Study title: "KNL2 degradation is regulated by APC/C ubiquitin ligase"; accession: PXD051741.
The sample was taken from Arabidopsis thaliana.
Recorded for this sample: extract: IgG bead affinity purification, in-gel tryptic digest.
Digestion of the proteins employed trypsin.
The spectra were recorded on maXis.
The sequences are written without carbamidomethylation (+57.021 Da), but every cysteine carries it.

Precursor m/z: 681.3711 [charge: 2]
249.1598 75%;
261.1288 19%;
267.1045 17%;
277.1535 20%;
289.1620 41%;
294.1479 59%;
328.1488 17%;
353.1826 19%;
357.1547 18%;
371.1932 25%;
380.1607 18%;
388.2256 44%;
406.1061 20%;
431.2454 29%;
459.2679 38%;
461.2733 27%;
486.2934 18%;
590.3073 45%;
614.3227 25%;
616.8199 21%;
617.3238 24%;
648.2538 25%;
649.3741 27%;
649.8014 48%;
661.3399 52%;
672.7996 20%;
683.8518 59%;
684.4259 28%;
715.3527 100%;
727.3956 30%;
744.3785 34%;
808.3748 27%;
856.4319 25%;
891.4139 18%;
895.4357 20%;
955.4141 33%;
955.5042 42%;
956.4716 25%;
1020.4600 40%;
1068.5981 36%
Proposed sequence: KIDEQIEVIM[Oxidation]K
P(correct): 0.99
Runners-up: none close
Mods: oxidation on M10
Elemental formula: C59H104N14O20S
Precursor error: +0.3 ppm
Explained intensity: 23%
Backbone bonds with an ion: 6 of 10
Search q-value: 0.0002
Order not shown by the fragments: I2-Q5, M10-K11
What each peak is: 294.1479 [y2], 614.3227 [b5], 617.3238 [y10^2], 649.3741 [p-CH4SO^2], 684.4259 [y6-CH4SO], 727.3956 [b6], 856.4319 [b7], 955.5042 [b8], 1068.5981 [b9]
Apparently also in the isolation window: IYEM[Oxidation]M[Oxidation]AMAVGGR [z=2] - 277.1535 [b2], 289.1620 [y3], 459.2679 [y5], 590.3073 [y6], 661.3399 [y7], 808.3748 [y8], 955.4141 [y9]